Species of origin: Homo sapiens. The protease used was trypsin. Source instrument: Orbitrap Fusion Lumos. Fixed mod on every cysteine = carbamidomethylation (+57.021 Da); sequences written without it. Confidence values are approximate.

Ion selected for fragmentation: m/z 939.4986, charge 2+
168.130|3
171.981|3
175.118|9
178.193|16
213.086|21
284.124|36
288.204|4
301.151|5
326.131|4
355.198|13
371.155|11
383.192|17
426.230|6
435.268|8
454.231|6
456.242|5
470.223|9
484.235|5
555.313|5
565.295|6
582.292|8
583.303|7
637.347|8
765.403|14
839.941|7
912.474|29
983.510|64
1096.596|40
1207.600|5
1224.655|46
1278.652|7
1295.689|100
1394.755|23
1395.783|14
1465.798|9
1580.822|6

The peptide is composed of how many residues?
The peptide has 17 residues.

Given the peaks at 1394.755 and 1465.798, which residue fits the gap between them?
The step is 71.043; alanine (A) has residue mass 71.037 and matches it.

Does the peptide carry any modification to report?
No modifications to list.

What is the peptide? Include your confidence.
LSPDAVAQLAFQMAFLR (confidence 0.99)

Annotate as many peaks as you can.
y11 at 1295.69; y8 at 983.51; y10 at 1224.66; y9 at 1096.60; int(PDA) at 284.12; y7 at 912.47; y12 at 1394.76; int(PD) at 213.09; int(PDAV) at 383.19; y6 at 765.40; int(SPDA) at 371.16; y1 at 175.12; y13 at 1465.80; y5 at 637.35; y3 at 435.27; b6 at 583.30; y11-NH3 at 1278.65; int(PDAVA) at 454.23; b6-H2O at 565.30; y14 at 1580.82; b5 at 484.24; a6 at 555.31; a5 at 456.24; y2 at 288.20

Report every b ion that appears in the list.
b5 and b6.

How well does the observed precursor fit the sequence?
The calculated m/z comes out at 939.5007, for an error of -2.3 ppm.